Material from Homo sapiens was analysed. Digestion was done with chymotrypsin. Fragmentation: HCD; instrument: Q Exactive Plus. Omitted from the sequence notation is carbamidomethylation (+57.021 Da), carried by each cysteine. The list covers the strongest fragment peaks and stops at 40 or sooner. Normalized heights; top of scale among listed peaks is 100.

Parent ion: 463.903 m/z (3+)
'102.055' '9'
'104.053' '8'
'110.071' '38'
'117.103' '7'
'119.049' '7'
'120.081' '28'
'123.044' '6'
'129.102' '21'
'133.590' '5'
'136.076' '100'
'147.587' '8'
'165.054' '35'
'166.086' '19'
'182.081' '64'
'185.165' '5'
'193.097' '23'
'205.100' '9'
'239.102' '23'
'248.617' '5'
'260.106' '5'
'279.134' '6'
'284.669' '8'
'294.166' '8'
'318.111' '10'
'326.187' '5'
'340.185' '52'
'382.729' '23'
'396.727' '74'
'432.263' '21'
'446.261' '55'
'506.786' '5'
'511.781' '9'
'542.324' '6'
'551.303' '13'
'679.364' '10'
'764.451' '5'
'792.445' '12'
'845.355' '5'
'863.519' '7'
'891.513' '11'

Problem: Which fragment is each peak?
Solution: y1 at 182.081; y2 at 239.102; b5 at 551.303; b6 at 679.364; b6 2+ at 340.185; b7 at 792.445; b7 2+ at 396.727; b8 at 891.513; b8 2+ at 446.261; b9 2+ at 511.781; a7 at 764.451; a8 at 863.519; internal MEG at 318.111; imm(E) at 102.055; imm(M) at 104.053; imm(H) at 110.071; imm(Y) at 136.076

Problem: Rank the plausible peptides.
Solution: VSRAHQLVMEGY
How sure: very high

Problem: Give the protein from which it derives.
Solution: Serine/threonine-protein phosphatase 2A catalytic subunit alpha isoform (PPP2CA, P67775), residues 237 to 248; number of other genes with the same peptide: 1.

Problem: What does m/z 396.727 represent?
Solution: The annotation at m/z 396.727 is b7 2+, which stands for the first 7 residues (VSRAHQL), charge 2+.